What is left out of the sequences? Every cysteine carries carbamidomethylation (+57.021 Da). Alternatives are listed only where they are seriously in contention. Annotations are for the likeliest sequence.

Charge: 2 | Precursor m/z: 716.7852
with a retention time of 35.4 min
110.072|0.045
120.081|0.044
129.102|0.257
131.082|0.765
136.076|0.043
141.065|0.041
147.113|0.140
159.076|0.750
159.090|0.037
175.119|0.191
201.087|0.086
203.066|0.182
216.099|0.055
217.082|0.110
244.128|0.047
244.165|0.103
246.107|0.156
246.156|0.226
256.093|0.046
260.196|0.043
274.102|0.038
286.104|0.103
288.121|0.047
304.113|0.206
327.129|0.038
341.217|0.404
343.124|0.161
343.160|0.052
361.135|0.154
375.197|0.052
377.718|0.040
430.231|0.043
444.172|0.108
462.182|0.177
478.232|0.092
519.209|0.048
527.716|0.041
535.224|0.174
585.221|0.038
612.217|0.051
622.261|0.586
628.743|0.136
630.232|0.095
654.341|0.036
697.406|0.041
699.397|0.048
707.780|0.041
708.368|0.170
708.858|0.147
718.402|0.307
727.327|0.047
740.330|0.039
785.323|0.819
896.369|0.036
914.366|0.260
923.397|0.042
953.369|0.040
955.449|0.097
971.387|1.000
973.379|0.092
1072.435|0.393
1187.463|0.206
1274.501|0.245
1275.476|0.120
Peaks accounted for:
175.119 y1 +R
246.156 y2 +A
375.197 y3 +E
535.224 y4 +C
622.261 y5 +S
785.323 y6 +Y
914.366 y7 +E
971.387 y8 +G
1072.435 y9 +T
1187.463 y10 +D
1274.501 y11 +S
159.076 b2 +SA
246.107 b3 +S
361.135 b4 +D
462.182 b5 +T
519.209 b6 +G
953.369 y8-H2O
527.716 y9-H2O 2+
628.743 y11-H2O 2+
141.065 b2-H2O
343.124 b4-H2O
444.172 b5-H2O
630.232 b7-H2O
131.082 a2
707.780 p-H2O 2+
201.087 EA internal
203.066 SD internal
217.082 DT internal
256.093 ASD-H2O internal
274.102 ASD internal
286.104 SDT-H2O internal
288.121 TGE internal
304.113 SDT internal
136.076 imm Y
Peptide matches:
#1 SASDTGEYSCEAR, 99%
Modified residues: only the fixed ones
From protein: Junctional adhesion molecule A (F11R, Q9Y624)
Residues: 203-215
Protein's organism: Homo sapiens
Precursor neutral mass: 1431.556 Da
Residues the ladder does not order: S1-A2

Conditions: The sample derives from Homo sapiens. Conditions of this sample: material: peripheral blood mononuclear cell nuclear extract; treatment: none (nuclear proteome); extract: nuclear extract, FASP digest; method: label-free, UPS2 spike-in. Fragmented by HCD.